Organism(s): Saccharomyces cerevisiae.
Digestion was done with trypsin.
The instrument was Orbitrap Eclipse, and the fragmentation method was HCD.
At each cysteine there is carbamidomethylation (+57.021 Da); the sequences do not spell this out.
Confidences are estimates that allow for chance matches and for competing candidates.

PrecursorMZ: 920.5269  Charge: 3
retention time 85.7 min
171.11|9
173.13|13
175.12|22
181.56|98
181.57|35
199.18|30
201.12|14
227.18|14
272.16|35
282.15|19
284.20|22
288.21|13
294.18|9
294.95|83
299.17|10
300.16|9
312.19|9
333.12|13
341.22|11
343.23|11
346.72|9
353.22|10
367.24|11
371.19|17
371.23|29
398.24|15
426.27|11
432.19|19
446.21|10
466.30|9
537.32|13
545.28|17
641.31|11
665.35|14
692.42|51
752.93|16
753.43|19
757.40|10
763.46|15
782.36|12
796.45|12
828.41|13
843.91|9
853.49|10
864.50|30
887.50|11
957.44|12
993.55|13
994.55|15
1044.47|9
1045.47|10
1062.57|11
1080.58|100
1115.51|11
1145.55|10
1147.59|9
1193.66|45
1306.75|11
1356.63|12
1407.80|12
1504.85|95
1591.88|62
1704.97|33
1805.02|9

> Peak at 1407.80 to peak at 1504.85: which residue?
The interval measures 97.05 and matches proline (P), residue mass 97.05.

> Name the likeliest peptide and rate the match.
1. IISGMGVGGIAVLSPTLISETAPK(ac)HIR, probability 99%

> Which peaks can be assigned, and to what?
175.12: y_1; 288.21: y_2; 692.42: y_5; 346.72: y_5 2+; 763.46: y_6; 864.50: y_7; 993.55: y_8; 1080.58: y_9; 1193.66: y_10; 1306.75: y_11; 1407.80: y_12; 1504.85: y_13; 752.93: y_13 2+; 1591.88: y_14; 796.45: y_14 2+; 1704.97: y_15; 227.18: b_2; 371.23: b_4; 1062.57: y_9-H2O; 353.22: b_4-H2O; 199.18: a_2; 343.23: a_4; 171.11: int. GI; 173.13: int. IS-CO; 201.12: int. IS; 284.20: int. IAV; 294.18: int. PTL-H2O; 299.17: int. GGIA; 312.19: int. PTL; 333.12: int. SGMG; 341.22: int. GIAV; 753.43: y_13 2+ isotope; 994.55: y_8 isotope

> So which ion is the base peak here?
Peak at m/z 1080.58, assigned y_9: the last 9 residues (SETAPKHIR), charge 1+.

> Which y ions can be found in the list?
y1, y2, y5, y6, y7, y8, y9, y10, y11, y12, y13, y14 and y15.

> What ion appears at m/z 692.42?
m/z 692.42 is identified as y_5, representing the last 5 residues (PKHIR), charge 1+.

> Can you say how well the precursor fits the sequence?
Calc. m/z 920.5211, error +6.3 ppm.